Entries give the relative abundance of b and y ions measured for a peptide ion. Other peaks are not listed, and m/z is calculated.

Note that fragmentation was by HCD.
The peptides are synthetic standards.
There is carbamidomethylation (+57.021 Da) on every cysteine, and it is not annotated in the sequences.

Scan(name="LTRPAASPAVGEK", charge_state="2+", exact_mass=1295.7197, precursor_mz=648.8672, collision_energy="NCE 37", moz=[147.113,215.139,276.155,333.177,349.203,371.240,397.730,432.245,433.248,463.751,468.293,482.782,503.282,511.293,539.330,541.801,592.325,600.335,610.367,687.367,697.399,758.404,794.452,829.441,865.489,926.494,964.557,1021.579,1082.595,1150.621,1183.643], int=[63,4,15,75,6,31,18,32,19,4,1,2,4,1,4,1,3,19,13,6,56,5,2,3,100,22,27,30,1,27,1], ion=["y1","b2","y2","y3","b7^2","b3","b8^2","y4","b9^2","y10^2","b4","b10^2","y5","b11^2","b5","y11^2","y12^2","y6","b6","y7","b7","y8","b8","y9","b9","y10","b10","b11","y11","b12","y12"])

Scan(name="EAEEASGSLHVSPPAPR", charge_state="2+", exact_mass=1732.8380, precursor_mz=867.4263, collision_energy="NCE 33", moz=[175.119,201.087,272.172,330.130,343.209,430.741,440.262,459.172,487.283,530.209,537.314,559.309,602.825,617.241,624.346,638.344,702.865,723.415,761.295,767.386,802.905,860.474,973.558,1011.438,1060.590,1110.506,1117.611,1197.538,1204.643,1275.680,1294.591,1404.723,1533.766], int=[4,14,12,22,3,9,11,8,1,5,100,6,9,1,91,15,10,43,7,11,6,57,20,24,12,16,32,16,45,25,2,8,4], ion=["y1","b2","y2","b3","y3","y8^2","y4","b4","y9^2","b5","y5","y11^2","y12^2","b6","y6","y13^2","y14^2","y7","b8","y15^2","y16^2","y8","y9","b10","y10","b11","y11","b12","y12","y13","b13","y14","y15"])

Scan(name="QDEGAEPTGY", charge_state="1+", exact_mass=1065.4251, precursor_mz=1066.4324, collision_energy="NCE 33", moz=[182.081,239.103,244.093,340.150,373.135,430.157,437.203,501.194,566.246,630.237], int=[12,8,14,28,24,5,100,14,4,9], ion=["y1","y2","b2","y3","b3","b4","y4","b5","y5","b6"])

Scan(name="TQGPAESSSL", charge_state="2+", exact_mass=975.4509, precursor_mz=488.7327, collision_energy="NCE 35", moz=[132.102,219.134,230.114,287.135,306.166,455.225,584.267], int=[99,100,50,20,7,38,21], ion=["y1","y2","b2","b3","y3","b5","b6"])